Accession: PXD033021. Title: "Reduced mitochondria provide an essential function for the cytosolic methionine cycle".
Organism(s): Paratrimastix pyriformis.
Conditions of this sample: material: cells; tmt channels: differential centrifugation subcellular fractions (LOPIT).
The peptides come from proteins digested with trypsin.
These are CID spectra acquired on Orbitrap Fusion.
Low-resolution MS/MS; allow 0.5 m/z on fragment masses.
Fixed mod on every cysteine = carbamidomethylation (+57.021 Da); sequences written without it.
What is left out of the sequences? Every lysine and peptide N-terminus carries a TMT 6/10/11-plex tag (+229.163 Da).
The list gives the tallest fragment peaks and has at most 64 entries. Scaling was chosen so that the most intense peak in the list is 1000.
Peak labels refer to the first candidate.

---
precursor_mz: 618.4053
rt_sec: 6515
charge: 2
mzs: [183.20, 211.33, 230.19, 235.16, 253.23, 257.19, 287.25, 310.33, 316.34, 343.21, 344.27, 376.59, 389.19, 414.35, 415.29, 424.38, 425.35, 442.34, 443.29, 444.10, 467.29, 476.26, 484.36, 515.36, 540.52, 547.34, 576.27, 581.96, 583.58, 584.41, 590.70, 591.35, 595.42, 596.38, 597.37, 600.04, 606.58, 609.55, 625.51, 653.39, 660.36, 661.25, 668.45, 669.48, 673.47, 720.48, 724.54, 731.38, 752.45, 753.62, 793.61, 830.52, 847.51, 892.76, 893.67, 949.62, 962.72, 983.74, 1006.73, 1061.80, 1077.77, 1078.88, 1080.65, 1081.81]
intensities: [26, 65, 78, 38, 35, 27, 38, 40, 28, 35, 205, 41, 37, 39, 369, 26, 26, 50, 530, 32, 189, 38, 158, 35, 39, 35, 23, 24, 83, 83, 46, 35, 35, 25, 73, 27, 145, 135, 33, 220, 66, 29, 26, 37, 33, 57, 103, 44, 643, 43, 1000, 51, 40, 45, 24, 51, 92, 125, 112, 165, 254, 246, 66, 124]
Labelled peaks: 257.19 (y2-NH3), 287.25 (b1), 316.34 (a2), 344.27 (b2), 415.29 (a3), 443.29 (b3), 444.10 (b3 iso1), 467.29 (y4-NH3), 484.36 (y4), 540.52 (b4), 583.58 (y5), 609.55 (parent-H2O²⁺), 625.51 (a5), 653.39 (b5), 724.54 (a6), 752.45 (b6), 753.62 (b6 iso1), 793.61 (y7), 892.76 (y8), 893.67 (y8 iso1), 949.62 (y9), 962.72 (b8), 1061.80 (b9)
Suggested sequence: GGVPLVPLVR 99%
Modified residues: only the fixed ones
Monoisotopic mass: 1234.7964 Da
Share of listed intensity explained: 63%
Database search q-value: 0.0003
Protein's organism: Paratrimastix pyriformis
Order not shown by the fragments: P7-L8